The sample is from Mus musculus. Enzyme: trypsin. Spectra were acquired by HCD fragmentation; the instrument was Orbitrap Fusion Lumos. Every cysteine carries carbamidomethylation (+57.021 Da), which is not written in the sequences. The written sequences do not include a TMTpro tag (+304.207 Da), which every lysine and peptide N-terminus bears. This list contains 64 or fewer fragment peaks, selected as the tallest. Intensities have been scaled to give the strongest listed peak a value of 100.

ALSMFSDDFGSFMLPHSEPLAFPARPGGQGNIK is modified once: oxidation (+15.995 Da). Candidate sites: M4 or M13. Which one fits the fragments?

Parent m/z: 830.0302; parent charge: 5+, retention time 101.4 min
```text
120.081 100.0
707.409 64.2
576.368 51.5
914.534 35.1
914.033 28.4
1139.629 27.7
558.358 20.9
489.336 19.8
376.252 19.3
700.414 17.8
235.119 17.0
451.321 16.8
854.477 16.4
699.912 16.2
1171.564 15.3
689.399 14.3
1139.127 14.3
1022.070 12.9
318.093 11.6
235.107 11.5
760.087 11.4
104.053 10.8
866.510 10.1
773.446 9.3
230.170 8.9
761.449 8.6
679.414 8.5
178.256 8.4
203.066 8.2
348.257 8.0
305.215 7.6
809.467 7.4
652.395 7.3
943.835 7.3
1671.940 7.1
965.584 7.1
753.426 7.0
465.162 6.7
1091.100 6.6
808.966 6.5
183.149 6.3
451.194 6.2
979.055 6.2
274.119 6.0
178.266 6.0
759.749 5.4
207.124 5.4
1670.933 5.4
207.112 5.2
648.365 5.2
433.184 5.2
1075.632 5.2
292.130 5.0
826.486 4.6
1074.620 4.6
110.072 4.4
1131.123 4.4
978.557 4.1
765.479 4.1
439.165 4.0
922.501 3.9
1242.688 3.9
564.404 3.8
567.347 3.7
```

M13 fits b_4 at 707.409, b_5 at 854.477 and b_8 at 1171.564; the alternative, M4, fails to. The modification is placed on M13, which gives ALSMFSDDFGSFM(ox)LPHSEPLAFPARPGGQGNIK.

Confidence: 0.99
What each peak is:
imm M 104.053
imm H 110.072
imm F 120.081
int. SD 203.066
int. FS-CO 207.112
int. PH-CO 207.124
int. FS 235.107
int. PH 235.119
int. FGS-H2O 274.119
int. FGS 292.130
intact tag 305.215
int. SDD 318.093
a_1 348.257
b_1 376.252
int. GSFM(ox) 439.165
int. PHSE 451.194
y_1 451.321
int. FSDD 465.162
b_2 489.336
b_3-H2O 558.358
y_2 564.404
b_3 576.368
a_4 679.414
b_4-H2O 689.399
y_11²⁺ 699.912
y_11²⁺ M+1 700.414
b_4 707.409
y_19³⁺ 759.749
y_19³⁺ M+1 760.087
y_12²⁺ 773.446
y_13²⁺ 808.966
y_13²⁺ M+1 809.467
a_5 826.486
b_5 854.477
y_15²⁺ 914.033
y_15²⁺ M+1 914.534
y_16²⁺ 978.557
y_16²⁺ M+1 979.055
y_17²⁺ 1022.070
y_8 1074.620
y_8 M+1 1075.632
y_19²⁺ 1139.127
y_19²⁺ M+1 1139.629
b_8 1171.564